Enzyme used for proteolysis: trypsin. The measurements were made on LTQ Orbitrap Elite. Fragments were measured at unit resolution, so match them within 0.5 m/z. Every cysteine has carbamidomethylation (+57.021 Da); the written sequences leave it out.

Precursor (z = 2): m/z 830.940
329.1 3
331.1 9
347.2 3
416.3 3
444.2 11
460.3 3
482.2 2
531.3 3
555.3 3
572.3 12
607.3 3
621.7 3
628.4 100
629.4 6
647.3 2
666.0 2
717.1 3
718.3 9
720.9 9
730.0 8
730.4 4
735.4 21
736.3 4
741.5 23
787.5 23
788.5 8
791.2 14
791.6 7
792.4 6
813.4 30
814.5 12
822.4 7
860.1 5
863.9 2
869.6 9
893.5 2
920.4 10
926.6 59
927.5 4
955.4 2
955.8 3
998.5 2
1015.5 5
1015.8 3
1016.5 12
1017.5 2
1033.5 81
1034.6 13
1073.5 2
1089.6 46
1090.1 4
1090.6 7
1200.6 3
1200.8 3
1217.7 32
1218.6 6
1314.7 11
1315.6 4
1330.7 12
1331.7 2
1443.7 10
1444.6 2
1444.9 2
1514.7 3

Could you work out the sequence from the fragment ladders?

Neutral mass 1659.865 Da (precursor m/z 830.940, 2+).

Stepping through the y ions from the C-terminus, beginning from water plus a proton (19.018):
y ion 347.2: +328.2 = residues not identified by this step
y ion 460.3: +113.1 = L/I
y ion 531.3: +71.0 = A
y ion 628.4: +97.1 = P
y ion 741.5: +113.1 = L/I
y ion 869.6: +128.1 = K/Q
y ion 926.6: +57.0 = G
y ion 1089.6: +163.0 = Y
y ion 1217.7: +128.1 = K/Q
y ion 1330.7: +113.0 = L/I
Gap from the last y ion to MH+: 330.2 = residues not identified by this step

b ladder, read from the N-terminal end, beginning with a proton (1.007):
b ion 331.1: +330.1 = residues not identified by this step
b ion 444.2: +113.1 = L/I
b ion 572.3: +128.1 = K/Q
b ion 735.4: +163.1 = Y
b ion 920.4: +185.0 = a gap that may be A + N, or G + K/Q (this step gives no order)
b ion 1033.5: +113.1 = L/I
b ion 1314.7: +281.2 = residues not identified by this step
b ion 1443.7: +129.0 = E
b ion 1514.7: +71.0 = A
Subtracting water and the last b ion from MH+: 128.2 = K/Q

Together the steps give [330.1 Da]L(K/Q)YG(K/Q)LPALEA(K/Q), with each open stretch written as its mass. Each L may be isoleucine.

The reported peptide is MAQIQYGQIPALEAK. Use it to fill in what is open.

MAQ weighs 330.136, for the gap of 330.1.
The peptide's calculated mass is 1659.865 Da.

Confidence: almost certain, 99%
Fragment matches: {"y3-H2O": 329.1, "b3": 331.1, "y3": 347.2, "a4": 416.3, "b4": 444.2, "y4": 460.3, "y5": 531.3, "b5-NH3": 555.3, "b5": 572.3, "y6": 628.4, "y6 iso1": 629.4, "y12++": 666.0, "b6-NH3": 718.3, "y13-H2O++": 720.9, "y13++": 730.0, "b6": 735.4, "b6 iso1": 736.3, "y7": 741.5, "y8": 869.6, "b8": 920.4, "y9": 926.6, "y9 iso1": 927.5, "b9-H2O": 1015.5, "b9-NH3": 1016.5, "b9-NH3 iso1": 1017.5, "b9": 1033.5, "b9 iso1": 1034.6, "y10": 1089.6, "y11-NH3": 1200.6, "y11": 1217.7, "y11 iso1": 1218.6, "b12": 1314.7, "b12 iso1": 1315.6, "y12": 1330.7, "y12 iso1": 1331.7, "b13": 1443.7, "b13 iso1": 1444.6, "b14": 1514.7}